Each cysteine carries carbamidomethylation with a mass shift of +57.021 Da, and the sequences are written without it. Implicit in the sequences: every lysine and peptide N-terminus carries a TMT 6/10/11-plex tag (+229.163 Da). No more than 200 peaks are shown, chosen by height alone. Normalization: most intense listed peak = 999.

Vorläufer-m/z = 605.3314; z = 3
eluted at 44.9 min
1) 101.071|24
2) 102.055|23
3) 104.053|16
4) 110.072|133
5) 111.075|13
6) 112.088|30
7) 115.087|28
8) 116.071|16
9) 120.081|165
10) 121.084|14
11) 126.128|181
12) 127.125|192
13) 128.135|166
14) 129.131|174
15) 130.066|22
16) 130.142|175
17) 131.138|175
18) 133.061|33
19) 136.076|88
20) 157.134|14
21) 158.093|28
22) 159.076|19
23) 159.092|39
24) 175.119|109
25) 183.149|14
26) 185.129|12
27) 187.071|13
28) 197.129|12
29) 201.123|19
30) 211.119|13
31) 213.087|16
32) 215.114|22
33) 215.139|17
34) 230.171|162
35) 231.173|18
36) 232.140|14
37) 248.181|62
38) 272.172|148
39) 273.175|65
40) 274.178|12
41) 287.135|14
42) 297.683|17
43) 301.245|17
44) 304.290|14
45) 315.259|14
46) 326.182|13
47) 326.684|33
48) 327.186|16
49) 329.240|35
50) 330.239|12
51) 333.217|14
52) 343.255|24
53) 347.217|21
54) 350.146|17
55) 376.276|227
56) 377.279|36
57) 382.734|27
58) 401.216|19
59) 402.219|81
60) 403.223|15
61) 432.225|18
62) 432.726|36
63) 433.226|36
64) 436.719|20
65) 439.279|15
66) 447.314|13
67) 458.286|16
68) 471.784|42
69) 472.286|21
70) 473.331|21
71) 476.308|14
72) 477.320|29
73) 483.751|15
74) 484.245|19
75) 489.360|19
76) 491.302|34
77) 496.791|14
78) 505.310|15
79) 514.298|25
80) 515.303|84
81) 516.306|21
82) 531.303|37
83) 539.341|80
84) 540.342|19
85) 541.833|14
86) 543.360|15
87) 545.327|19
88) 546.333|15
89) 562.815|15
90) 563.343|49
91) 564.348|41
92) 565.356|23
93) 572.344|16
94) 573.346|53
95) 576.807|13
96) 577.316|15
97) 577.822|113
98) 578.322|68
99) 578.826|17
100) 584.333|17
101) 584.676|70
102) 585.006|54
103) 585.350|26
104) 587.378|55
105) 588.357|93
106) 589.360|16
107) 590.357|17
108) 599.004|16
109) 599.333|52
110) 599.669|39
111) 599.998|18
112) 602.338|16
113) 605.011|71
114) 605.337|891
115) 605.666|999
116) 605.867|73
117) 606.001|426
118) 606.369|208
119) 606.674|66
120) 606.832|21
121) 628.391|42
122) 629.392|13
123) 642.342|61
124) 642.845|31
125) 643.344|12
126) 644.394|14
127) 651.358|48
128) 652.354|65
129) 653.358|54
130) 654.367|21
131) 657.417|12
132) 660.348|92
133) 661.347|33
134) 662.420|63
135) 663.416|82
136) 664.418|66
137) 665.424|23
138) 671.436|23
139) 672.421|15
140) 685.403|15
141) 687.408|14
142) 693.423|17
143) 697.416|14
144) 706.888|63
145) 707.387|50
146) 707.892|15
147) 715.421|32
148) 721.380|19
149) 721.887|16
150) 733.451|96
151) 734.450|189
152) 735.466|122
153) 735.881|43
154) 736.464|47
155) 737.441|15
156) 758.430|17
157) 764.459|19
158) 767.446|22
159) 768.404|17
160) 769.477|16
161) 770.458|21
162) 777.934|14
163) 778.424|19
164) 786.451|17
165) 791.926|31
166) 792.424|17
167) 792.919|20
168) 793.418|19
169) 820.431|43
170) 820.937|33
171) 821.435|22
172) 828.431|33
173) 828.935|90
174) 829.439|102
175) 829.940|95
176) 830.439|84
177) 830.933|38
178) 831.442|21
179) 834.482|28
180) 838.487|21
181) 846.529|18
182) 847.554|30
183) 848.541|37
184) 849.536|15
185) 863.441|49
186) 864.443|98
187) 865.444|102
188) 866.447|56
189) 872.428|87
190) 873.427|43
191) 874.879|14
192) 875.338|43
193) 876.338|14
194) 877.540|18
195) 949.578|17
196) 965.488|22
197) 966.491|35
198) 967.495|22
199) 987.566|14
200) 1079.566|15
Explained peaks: 175.119 (y1 +R), 232.140 (y2 +G), 531.303 (y4 +WL), 660.348 (y5 +E), 872.428 (y7 +PD), 436.719 (y7++), 706.888 (y12++), 402.219 (b2 +GD), 515.303 (b3 +I), 628.391 (b4 +L), 715.421 (b5 +S), 786.451 (b6 +A), 471.784 (b7++ +R), 577.822 (b9++ +PD), 642.342 (b10++ +E), 791.926 (b12++ +WL), 820.431 (b13++ +G), 158.093 (y1-NH3), 215.114 (y2-NH3), 697.416 (b5-H2O), 599.333 (prec-H2O+++), 102.055 (E immonium), 112.088 (R-NH3 immonium), 159.092 (W immonium), 230.171 (whole tag), 126.128 (tag reporter), 127.125 (tag reporter), 128.135 (tag reporter), 129.131 (tag reporter), 130.142 (tag reporter), 131.138 (tag reporter), 231.173 (whole tag M+1), 403.223 (b2 M+1), 472.286 (b7++ M+1), 516.306 (b3 M+1), 578.322 (b9++ M+1), 578.826 (b9++ M+2), 599.669 (prec-H2O+++ M+1), 599.998 (prec-H2O+++ M+2), 629.392 (b4 M+1), 642.845 (b10++ M+1), 643.344 (b10++ M+2), 661.347 (y5 M+1), 707.387 (y12++ M+1), 707.892 (y12++ M+2), 792.424 (b12++ M+1), 792.919 (b12++ M+2), 793.418 (b12++ M+3), 820.937 (b13++ M+1), 821.435 (b13++ M+2), 873.427 (y7 M+1)
Candidate: GDILSARPDEWLGR
Confidence: 0.99
Alternative assignments: none
Modified residues: only the fixed ones | Elemental formula: C77[13C]4H129N22[15N]O24 | Calculated mass: 1812.9685 Da | Bonds covered: 10 of 13 | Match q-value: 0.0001 | Order taken from the database: G1-D2, P8-D9, W11-L12

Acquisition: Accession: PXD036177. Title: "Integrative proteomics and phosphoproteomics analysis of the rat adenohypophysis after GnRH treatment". Sample species: Rattus norvegicus. Sample details: material: adenohypophysis; multiplexed conditions: negative control and GnRH (gonadorelin) treated. enzyme=trypsin. The mass spectrometer used was Q Exactive HF, with HCD as the fragmentation method.